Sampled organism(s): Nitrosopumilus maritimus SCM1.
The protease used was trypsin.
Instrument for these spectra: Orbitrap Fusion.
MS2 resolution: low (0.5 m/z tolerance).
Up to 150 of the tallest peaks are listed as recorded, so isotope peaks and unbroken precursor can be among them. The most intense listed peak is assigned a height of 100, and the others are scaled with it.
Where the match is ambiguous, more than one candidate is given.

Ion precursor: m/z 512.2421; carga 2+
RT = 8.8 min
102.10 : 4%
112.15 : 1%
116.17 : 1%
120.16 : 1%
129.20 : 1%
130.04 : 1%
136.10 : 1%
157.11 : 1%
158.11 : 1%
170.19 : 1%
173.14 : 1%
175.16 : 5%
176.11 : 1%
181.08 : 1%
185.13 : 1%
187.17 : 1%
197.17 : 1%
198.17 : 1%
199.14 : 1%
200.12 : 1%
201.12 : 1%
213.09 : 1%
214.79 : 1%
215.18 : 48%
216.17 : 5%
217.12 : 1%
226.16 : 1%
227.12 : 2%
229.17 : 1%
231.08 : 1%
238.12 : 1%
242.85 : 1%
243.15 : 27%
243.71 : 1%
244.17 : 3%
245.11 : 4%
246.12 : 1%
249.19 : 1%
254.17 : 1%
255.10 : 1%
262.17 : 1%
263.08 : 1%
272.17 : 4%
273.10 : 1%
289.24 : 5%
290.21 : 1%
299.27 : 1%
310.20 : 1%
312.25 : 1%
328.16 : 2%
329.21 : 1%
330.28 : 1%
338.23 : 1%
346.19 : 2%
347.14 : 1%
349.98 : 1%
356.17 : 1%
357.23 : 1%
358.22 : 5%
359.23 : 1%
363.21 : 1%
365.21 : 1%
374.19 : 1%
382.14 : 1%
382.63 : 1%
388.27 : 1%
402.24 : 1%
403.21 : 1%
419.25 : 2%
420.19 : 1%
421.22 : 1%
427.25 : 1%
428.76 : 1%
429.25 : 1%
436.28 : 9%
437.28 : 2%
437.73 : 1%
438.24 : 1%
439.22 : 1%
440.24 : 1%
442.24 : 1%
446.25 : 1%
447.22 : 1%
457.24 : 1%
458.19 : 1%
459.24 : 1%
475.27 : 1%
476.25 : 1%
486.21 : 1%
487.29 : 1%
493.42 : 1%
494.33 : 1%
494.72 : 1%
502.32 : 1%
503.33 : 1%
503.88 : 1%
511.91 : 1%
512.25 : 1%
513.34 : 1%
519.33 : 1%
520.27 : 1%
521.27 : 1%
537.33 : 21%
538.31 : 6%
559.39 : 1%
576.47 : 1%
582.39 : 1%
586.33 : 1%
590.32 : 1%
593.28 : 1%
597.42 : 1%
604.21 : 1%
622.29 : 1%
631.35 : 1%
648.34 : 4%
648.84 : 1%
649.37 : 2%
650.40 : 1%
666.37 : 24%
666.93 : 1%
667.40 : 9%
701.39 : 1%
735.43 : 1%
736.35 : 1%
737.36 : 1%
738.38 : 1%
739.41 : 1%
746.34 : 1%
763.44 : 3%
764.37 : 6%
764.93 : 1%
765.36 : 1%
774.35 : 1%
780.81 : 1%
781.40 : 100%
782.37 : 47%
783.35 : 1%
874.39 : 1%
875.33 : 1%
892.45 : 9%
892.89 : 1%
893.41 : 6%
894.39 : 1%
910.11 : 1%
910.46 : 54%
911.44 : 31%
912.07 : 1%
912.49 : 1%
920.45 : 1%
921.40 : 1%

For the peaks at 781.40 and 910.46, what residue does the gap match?
The spacing comes out at 129.06. That corresponds to glutamate (E), residue mass 129.04.

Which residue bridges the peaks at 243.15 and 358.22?
The observed gap, 115.07, agrees with the residue mass of aspartate (D), 115.03.

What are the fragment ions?
175.16 (y1), 215.18 (a2), 243.15 (b2), 272.17 (y2-17), 289.24 (y2), 358.22 (b3), 359.23 (b3 isotope), 419.25 (y3-17), 420.19 (y3-17 isotope), 436.28 (y3), 437.28 (y3 isotope), 537.33 (y4), 538.31 (y4 isotope), 648.34 (y5-18), 666.37 (y5), 763.44 (y6-18), 764.37 (y6-17), 781.40 (y6), 782.37 (y6 isotope), 892.45 (y7-18), 910.46 (y7), 911.44 (y7 isotope)

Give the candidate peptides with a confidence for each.
IEDETFNR (prob. 99%)

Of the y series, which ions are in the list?
y1, y2, y3, y4, y5, y6 and y7.

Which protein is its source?
Ammonia monooxygenase, subunit B (Nmar_1503, A9A4U5), residues 48 to 55; number of other genes with the same peptide: 1.

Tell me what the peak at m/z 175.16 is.
For m/z 175.16, the assignment is y1: the last residue (R), charge 1+.

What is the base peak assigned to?
Ion: y6. m/z: 781.40. Corresponds to the last 6 residues (DETFNR), charge 1+.